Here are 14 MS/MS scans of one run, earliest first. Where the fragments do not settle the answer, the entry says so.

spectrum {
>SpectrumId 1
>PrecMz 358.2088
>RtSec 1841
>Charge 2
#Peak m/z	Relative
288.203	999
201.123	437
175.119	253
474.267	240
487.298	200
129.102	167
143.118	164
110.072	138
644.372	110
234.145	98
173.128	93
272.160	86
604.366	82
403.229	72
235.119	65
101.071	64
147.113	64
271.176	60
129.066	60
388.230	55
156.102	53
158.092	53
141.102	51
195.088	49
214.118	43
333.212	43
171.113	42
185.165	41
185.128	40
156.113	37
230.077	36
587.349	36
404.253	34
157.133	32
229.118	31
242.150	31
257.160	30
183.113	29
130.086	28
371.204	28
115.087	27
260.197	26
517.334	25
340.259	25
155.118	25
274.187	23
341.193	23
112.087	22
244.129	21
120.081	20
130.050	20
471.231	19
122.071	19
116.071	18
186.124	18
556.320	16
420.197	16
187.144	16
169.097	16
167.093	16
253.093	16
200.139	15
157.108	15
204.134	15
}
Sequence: AGIADIR (65%) / AGLADLR (30%)
Observed mass: 714.403 Da
Fragment matches (first sequence): 175.119 y1 | 288.203 y2 | 403.229 y3 | 474.267 y4 | 587.349 y5 | 644.372 y6 | 129.066 b2 | 242.150 b3 | 157.108 y1-H2O | 158.092 y1-NH3 | 271.176 y2-NH3 | 101.071 a2 | 143.118 internal GI-CO | 157.133 internal IA-CO | 171.113 internal GI | 185.128 internal IA | 201.123 internal DI-CO | 229.118 internal DI | 112.087 R-NH3 immonium

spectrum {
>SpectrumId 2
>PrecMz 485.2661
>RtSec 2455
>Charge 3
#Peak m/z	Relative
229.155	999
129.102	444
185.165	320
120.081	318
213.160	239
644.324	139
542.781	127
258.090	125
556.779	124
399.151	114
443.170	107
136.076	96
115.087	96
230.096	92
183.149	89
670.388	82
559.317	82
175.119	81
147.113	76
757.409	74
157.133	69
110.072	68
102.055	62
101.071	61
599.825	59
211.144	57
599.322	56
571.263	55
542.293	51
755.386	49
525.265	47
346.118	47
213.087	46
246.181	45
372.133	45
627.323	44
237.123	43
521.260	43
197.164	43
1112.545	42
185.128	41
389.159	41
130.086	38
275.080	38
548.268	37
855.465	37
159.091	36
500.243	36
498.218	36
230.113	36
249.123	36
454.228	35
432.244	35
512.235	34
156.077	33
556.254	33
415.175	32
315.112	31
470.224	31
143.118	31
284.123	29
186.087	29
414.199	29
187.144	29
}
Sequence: KLDNAKPC[Carbamidomethyl]GGAIPL (90%)
Modifications: carbamidomethylation on C8
Formula: C63H108N18O19S
Precursor mass error: +0.4 ppm
Bond coverage: 5 of 13
Observed mass: 1452.776 Da
Fragment matches: 229.155 y2 | 542.293 b5 | 670.388 b6 | 521.260 b10++ | 1112.545 b11 | 556.779 b11++ | 211.144 y2-H2O | 454.228 b4-NH3 | 525.265 b5-NH3 | 548.268 b11-NH3++ | 186.087 internal GGA | 275.080 internal C[Carbamidomethyl]GG | 315.112 internal PC[Carbamidomethyl]G | 346.118 internal C[Carbamidomethyl]GGA | 372.133 internal PC[Carbamidomethyl]GG | 414.199 internal LDNA | 443.170 internal PC[Carbamidomethyl]GGA | 556.254 internal PC[Carbamidomethyl]GGAI

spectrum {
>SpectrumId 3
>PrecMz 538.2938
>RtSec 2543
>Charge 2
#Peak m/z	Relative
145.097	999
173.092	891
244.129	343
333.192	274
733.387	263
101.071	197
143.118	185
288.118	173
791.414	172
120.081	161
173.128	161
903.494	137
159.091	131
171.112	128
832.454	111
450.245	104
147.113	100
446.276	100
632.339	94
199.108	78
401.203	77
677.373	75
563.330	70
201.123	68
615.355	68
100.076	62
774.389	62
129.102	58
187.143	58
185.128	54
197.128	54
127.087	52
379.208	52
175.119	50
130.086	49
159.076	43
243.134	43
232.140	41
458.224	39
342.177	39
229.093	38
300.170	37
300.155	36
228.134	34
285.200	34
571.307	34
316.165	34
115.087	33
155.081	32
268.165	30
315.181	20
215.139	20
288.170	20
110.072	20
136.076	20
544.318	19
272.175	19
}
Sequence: TAAVTGELWK (99%)
Modifications: none
Formula: C49H78N12O15
Precursor mass error: +1.9 ppm
Bond coverage: 7 of 9
Observed mass: 1074.573 Da
Fragment matches: 147.113 y1 | 333.192 y2 | 446.276 y3 | 632.339 y5 | 733.387 y6 | 832.454 y7 | 903.494 y8 | 173.092 b2 | 244.129 b3 | 129.102 y1-H2O | 130.086 y1-NH3 | 315.181 y2-H2O | 316.165 y2-NH3 | 155.081 b2-H2O | 145.097 a2 | 143.118 internal AV-CO | 159.076 internal TG | 171.112 internal AV | 173.128 internal VT-CO | 201.123 internal VT | 215.139 internal EL-CO | 243.134 internal EL | 272.175 internal LW-CO | 288.118 internal TGE | 300.155 internal GEL | 300.170 internal LW | 401.203 internal TGEL | 159.091 W immonium

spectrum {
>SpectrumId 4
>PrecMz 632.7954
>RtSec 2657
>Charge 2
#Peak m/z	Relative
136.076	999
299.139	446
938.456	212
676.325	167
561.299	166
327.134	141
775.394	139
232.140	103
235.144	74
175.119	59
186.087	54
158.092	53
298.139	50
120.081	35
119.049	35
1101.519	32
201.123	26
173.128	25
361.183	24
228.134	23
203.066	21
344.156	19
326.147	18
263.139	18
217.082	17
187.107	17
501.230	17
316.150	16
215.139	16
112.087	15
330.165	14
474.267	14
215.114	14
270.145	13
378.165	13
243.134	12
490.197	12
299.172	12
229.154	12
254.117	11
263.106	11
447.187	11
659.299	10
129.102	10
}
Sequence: YYYVDSIEGR (99%)
Modifications: none
Formula: C58H81N13O19
Precursor mass error: -0.7 ppm
Bond coverage: 9 of 9
Observed mass: 1263.576 Da
Fragment matches: 175.119 y1 | 232.140 y2 | 361.183 y3 | 474.267 y4 | 561.299 y5 | 676.325 y6 | 775.394 y7 | 938.456 y8 | 1101.519 y9 | 327.134 b2 | 490.197 b3 | 158.092 y1-NH3 | 215.114 y2-NH3 | 344.156 y3-NH3 | 659.299 y6-NH3 | 299.139 a2 | 173.128 internal SI-CO | 201.123 internal SI | 203.066 internal DS | 215.139 internal IE-CO | 235.144 internal YV-CO | 243.134 internal IE | 263.139 internal YV | 298.139 internal DSI-H2O | 316.150 internal DSI | 330.165 internal SIE | 378.165 internal YVD | 112.087 R-NH3 immonium | 136.076 Y immonium

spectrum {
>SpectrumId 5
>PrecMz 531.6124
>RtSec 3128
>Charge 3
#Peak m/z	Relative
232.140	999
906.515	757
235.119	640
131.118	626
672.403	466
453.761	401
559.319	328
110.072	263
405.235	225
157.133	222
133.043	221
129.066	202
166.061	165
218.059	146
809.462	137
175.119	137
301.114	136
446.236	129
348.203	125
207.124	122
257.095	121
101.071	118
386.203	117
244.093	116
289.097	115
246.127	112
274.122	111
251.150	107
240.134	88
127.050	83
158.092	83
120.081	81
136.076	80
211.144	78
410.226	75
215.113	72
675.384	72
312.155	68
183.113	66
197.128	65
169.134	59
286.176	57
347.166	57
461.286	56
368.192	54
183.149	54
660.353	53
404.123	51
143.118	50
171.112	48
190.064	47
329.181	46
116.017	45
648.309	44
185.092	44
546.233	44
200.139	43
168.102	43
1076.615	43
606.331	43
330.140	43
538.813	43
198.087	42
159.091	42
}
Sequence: LC[Carbamidomethyl]GADGLPHLIVDGR (99%)
Modifications: carbamidomethylation on C2
Formula: C68H113N21O21S
Precursor mass error: +0.8 ppm
Bond coverage: 10 of 14
Observed mass: 1591.815 Da
Fragment matches: 175.119 y1 | 232.140 y2 | 347.166 y3 | 446.236 y4 | 559.319 y5 | 672.403 y6 | 809.462 y7 | 405.235 y7++ | 906.515 y8 | 453.761 y8++ | 1076.615 y10 | 538.813 y10++ | 660.353 y13++ | 274.122 b2 | 158.092 y1-NH3 | 215.113 y2-NH3 | 330.140 y3-NH3 | 246.127 a2 | 101.071 internal GA-CO | 129.066 internal GA | 143.118 internal GL-CO | 171.112 internal GL | 183.149 internal LP-CO | 190.064 internal C[Carbamidomethyl]G-CO | 207.124 internal PH-CO | 211.144 internal LP | 218.059 internal C[Carbamidomethyl]G | 235.119 internal PH | 244.093 internal GAD | 251.150 internal HL | 289.097 internal C[Carbamidomethyl]GA | 301.114 internal GADG | 348.203 internal LPH | 404.123 internal C[Carbamidomethyl]GAD | 461.286 internal LPHL | 675.384 internal PHLIVD | 110.072 H immonium | 133.043 C(cam) immonium

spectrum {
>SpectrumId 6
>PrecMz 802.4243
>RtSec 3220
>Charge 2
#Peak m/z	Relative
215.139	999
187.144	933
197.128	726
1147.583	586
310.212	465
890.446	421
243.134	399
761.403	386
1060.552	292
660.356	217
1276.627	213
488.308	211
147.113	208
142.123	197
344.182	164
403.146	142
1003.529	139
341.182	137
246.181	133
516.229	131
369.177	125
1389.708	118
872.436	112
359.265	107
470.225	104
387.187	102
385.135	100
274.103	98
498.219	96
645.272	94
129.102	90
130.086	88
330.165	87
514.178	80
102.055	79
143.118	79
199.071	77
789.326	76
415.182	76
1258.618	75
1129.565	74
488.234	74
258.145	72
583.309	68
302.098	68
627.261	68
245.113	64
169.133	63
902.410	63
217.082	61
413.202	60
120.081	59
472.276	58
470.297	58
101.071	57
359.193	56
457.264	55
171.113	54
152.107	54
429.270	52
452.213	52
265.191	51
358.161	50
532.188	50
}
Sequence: ITLESGIETGDELVK (99%)
Modifications: none
Formula: C69H118N16O27
Precursor mass error: -0.7 ppm
Bond coverage: 12 of 14
Observed mass: 1602.834 Da
Fragment matches: 147.113 y1 | 246.181 y2 | 359.265 y3 | 488.308 y4 | 660.356 y6 | 761.403 y7 | 890.446 y8 | 1003.529 y9 | 1060.552 y10 | 1147.583 y11 | 1276.627 y12 | 1389.708 y13 | 215.139 b2 | 457.264 b4 | 129.102 y1-H2O | 130.086 y1-NH3 | 470.297 y4-H2O | 872.436 y8-H2O | 1129.565 y11-H2O | 1258.618 y12-H2O | 197.128 b2-H2O | 310.212 b3-H2O | 583.309 b6-H2O | 187.144 a2 | 429.270 a4 | 143.118 internal GI-CO | 171.113 internal GI | 199.071 internal ES-H2O | 217.082 internal ES | 243.134 internal LE | 258.145 internal SGI | 274.103 internal ESG | 302.098 internal GDE | 330.165 internal LES | 344.182 internal TLE | 358.161 internal DEL | 387.187 internal LESG | 403.146 internal ETGD | 415.182 internal GDEL | 102.055 E immonium

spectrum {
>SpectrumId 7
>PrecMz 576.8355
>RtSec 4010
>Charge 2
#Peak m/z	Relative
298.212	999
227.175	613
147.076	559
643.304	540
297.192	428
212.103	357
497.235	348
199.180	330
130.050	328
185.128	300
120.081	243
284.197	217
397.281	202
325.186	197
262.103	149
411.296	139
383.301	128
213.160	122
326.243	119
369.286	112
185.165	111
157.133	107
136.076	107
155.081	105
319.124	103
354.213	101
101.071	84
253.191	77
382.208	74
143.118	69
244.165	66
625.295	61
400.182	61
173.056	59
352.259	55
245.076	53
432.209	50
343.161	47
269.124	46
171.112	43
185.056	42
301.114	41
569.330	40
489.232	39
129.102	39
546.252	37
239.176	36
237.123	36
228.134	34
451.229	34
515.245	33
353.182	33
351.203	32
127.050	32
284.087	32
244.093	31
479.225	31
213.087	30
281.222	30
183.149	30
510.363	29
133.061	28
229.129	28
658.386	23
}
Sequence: ILALVPGGIGDQ (99%)
Modifications: none
Formula: C52H89N13O16
Precursor mass error: +1.2 ppm
Bond coverage: 10 of 11
Observed mass: 1151.656 Da
Fragment matches: 147.076 y1 | 262.103 y2 | 319.124 y3 | 432.209 y4 | 489.232 y5 | 546.252 y6 | 643.304 y7 | 227.175 b2 | 298.212 b3 | 411.296 b4 | 510.363 b5 | 130.050 y1-NH3 | 244.093 y2-H2O | 245.076 y2-NH3 | 301.114 y3-H2O | 625.295 y7-H2O | 199.180 a2 | 383.301 a4 | 143.118 internal GI-CO | 155.081 internal PG | 157.133 internal LA-CO | 171.112 internal GI | 173.056 internal GD | 185.128 internal LA | 185.165 internal LV-CO | 212.103 internal PGG | 213.160 internal LV | 228.134 internal GGI | 284.197 internal ALV | 325.186 internal PGGI | 343.161 internal GIGD | 382.208 internal PGGIG | 397.281 internal LALV | 497.235 internal PGGIGD | 101.071 Q immonium

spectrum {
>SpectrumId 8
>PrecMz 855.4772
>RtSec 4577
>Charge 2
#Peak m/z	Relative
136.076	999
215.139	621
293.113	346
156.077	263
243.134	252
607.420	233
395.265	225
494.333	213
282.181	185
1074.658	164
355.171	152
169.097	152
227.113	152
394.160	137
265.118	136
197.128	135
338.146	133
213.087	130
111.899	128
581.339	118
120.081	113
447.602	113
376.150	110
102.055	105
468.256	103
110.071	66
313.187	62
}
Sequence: EIYETPALLVLIQAH (99%)
Modifications: none
Formula: C80H128N18O23
Precursor mass error: -0.1 ppm
Bond coverage: 7 of 14
Observed mass: 1708.940 Da
Fragment matches: 156.077 y1 | 227.113 y2 | 355.171 y3 | 468.256 y4 | 581.339 y5 | 1074.658 y10 | 243.134 b2 | 338.146 y3-NH3 | 102.055 a1 | 215.139 a2 | 169.097 internal PA | 265.118 internal YE-CO | 282.181 internal PAL | 293.113 internal YE | 313.187 internal IQA | 376.150 internal YET-H2O | 394.160 internal YET | 395.265 internal PALL | 494.333 internal PALLV | 607.420 internal PALLVL | 110.071 H immonium | 136.076 Y immonium

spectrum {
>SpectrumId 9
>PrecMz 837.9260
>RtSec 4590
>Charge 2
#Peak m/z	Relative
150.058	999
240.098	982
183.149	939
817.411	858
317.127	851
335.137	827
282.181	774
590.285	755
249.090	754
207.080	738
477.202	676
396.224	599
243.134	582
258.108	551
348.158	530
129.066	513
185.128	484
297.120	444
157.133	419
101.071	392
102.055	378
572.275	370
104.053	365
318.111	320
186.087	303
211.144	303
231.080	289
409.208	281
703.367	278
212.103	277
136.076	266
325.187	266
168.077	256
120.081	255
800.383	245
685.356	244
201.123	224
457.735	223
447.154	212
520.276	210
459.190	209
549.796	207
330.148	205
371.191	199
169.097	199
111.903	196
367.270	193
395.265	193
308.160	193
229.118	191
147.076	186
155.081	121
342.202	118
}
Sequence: M[Oxidation]TVELINPIAIEQGM (99%)
Modifications: oxidation on M1
Formula: C72H123N17O24S2
Precursor mass error: +0.4 ppm
Bond coverage: 9 of 14
Observed mass: 1673.837 Da
Fragment matches: 150.058 y1 | 207.080 y2 | 335.137 y3 | 249.090 b2 | 348.158 b3 | 477.202 b4 | 590.285 b5 | 703.367 b6 | 817.411 b7 | 317.127 y3-H2O | 318.111 y3-NH3 | 447.154 y4-NH3 | 231.080 b2-H2O | 330.148 b3-H2O | 459.190 b4-H2O | 572.275 b5-H2O | 685.356 b6-H2O | 800.383 b7-NH3 | 157.133 internal IA-CO | 183.149 internal PI-CO | 185.128 internal IA | 186.087 internal QG | 201.123 internal TV | 211.144 internal PI | 212.103 internal NP | 229.118 internal VE | 240.098 internal EQ-H2O | 243.134 internal EL | 258.108 internal EQ | 282.181 internal PIA | 325.187 internal INP | 342.202 internal VEL | 371.191 internal IEQ | 395.265 internal PIAI | 396.224 internal NPIA | 101.071 Q immonium | 102.055 E immonium | 104.053 M immonium

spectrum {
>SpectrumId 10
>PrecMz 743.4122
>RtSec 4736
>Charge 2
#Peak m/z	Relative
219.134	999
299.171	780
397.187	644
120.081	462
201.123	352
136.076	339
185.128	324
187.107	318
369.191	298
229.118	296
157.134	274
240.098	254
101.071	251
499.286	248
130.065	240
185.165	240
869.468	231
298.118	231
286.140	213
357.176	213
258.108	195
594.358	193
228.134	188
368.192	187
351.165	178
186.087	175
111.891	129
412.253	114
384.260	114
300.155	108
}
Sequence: LANLSLEQLDAVLS (90%)
Modifications: none
Formula: C65H112N16O23
Precursor mass error: +0.8 ppm
Bond coverage: 6 of 13
Observed mass: 1484.810 Da
Fragment matches: 219.134 y2 | 185.128 b2 | 299.171 b3 | 412.253 b4 | 499.286 b5 | 869.468 b8 | 201.123 y2-H2O | 594.358 b6-H2O | 157.134 a2 | 384.260 a4 | 186.087 internal AN | 228.134 internal NL | 229.118 internal LD | 240.098 internal EQ-H2O | 258.108 internal EQ | 286.140 internal DAV | 300.155 internal LDA | 357.176 internal QLD | 101.071 Q immonium

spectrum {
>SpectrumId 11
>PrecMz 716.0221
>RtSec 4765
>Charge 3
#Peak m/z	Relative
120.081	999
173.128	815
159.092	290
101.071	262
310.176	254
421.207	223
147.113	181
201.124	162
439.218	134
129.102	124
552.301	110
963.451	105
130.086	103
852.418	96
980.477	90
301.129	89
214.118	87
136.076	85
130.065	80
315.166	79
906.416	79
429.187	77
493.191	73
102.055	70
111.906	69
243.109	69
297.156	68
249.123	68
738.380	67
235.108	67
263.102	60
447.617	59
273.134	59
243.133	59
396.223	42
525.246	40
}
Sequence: TVGGVFTEDFIQNWIEYK (99%)
Modifications: none
Formula: C101H144N22O30
Precursor mass error: +1.2 ppm
Bond coverage: 10 of 17
Observed mass: 2145.044 Da
Fragment matches: 147.113 y1 | 310.176 y2 | 439.218 y3 | 552.301 y4 | 738.380 y5 | 852.418 y6 | 980.477 y7 | 201.124 b2 | 315.166 b4 | 906.416 b9 | 129.102 y1-H2O | 130.086 y1-NH3 | 421.207 y3-H2O | 963.451 y7-NH3 | 297.156 b4-H2O | 396.223 b5-H2O | 173.128 a2 | 214.118 internal VGG | 235.108 internal DF-CO | 243.109 internal QN | 243.133 internal IE | 249.123 internal FT | 263.102 internal DF | 273.134 internal NW-CO | 301.129 internal NW | 429.187 internal QNW | 493.191 internal FTED | 101.071 Q immonium | 102.055 E immonium | 120.081 F immonium | 136.076 Y immonium | 159.092 W immonium

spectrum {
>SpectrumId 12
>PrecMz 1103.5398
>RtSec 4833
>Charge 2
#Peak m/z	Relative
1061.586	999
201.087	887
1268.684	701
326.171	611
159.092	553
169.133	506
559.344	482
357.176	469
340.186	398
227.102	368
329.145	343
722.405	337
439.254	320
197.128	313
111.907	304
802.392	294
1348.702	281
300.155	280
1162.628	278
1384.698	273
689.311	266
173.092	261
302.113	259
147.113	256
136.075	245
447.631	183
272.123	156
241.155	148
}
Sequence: AEAGLDWDWTPELYGELLK (99%)
Modifications: none
Formula: C103H148N22O32
Precursor mass error: +0.9 ppm
Bond coverage: 9 of 18
Observed mass: 2205.065 Da
Fragment matches: 147.113 y1 | 559.344 y5 | 722.405 y6 | 1061.586 y9 | 1162.628 y10 | 1348.702 y11 | 201.087 b2 | 272.123 b3 | 329.145 b4 | 173.092 a2 | 227.102 internal PE | 300.155 internal GEL | 302.113 internal DW | 340.186 internal PEL | 357.176 internal AGLD | 689.311 internal PELYGE | 136.075 Y immonium | 159.092 W immonium

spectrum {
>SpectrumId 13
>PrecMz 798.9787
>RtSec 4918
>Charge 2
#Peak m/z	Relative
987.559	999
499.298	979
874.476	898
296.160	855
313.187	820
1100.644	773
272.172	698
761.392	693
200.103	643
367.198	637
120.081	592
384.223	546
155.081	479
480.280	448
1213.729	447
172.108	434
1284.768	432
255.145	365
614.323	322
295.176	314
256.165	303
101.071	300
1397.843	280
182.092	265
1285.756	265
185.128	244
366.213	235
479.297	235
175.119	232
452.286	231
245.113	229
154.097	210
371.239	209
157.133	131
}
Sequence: QALALLLLFDQVPR (99%)
Modifications: none
Formula: C75H125N19O19
Precursor mass error: +1.8 ppm
Bond coverage: 12 of 13
Observed mass: 1595.943 Da
Fragment matches: 175.119 y1 | 272.172 y2 | 371.239 y3 | 499.298 y4 | 614.323 y5 | 761.392 y6 | 874.476 y7 | 987.559 y8 | 1100.644 y9 | 1213.729 y10 | 1284.768 y11 | 1397.843 y12 | 200.103 b2 | 313.187 b3 | 384.223 b4 | 255.145 y2-NH3 | 182.092 b2-H2O | 295.176 b3-H2O | 296.160 b3-NH3 | 366.213 b4-H2O | 367.198 b4-NH3 | 479.297 b5-H2O | 480.280 b5-NH3 | 101.071 a1 | 172.108 a2 | 157.133 internal AL-CO | 185.128 internal AL | 256.165 internal ALA | 120.081 F immonium

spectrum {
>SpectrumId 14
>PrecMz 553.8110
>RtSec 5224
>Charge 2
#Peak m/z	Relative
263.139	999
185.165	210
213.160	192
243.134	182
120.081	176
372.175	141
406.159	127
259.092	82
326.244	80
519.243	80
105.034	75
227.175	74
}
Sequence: VILEEFIPF (65%)
Observed mass: 1105.607 Da
Fragment matches: 263.139 y2 | 213.160 b2 | 326.244 b3 | 185.165 a2 | 227.175 internal IL | 243.134 internal LE | 259.092 internal EE | 372.175 internal LEE | 406.159 internal EEF | 519.243 internal LEEF | 120.081 F immonium

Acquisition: Source organism: Synechococcus elongatus PCC 7942 = FACHB-805. The study examines how thylakoid membranes and photosynthetic complexes are formed in the cyanobacterium Synechococcus elongatus PCC 7942. Thylakoid biogenesis was modulated by light: cultures were grown 14 days under growth light or high light, then the high-light culture was moved to low light for 5 days. Thylakoid membrane proteomes were compared across these stages by label-free quantification. Sample conditions: strain: PCC 7942; material: isolated thylakoid membranes; genotype: wild type; medium: BG11; treatment: growth light (40 µmol photons m-2 s-1); time: 14 days. Digestion of the proteins employed trypsin. Spectra were acquired on Q Exactive.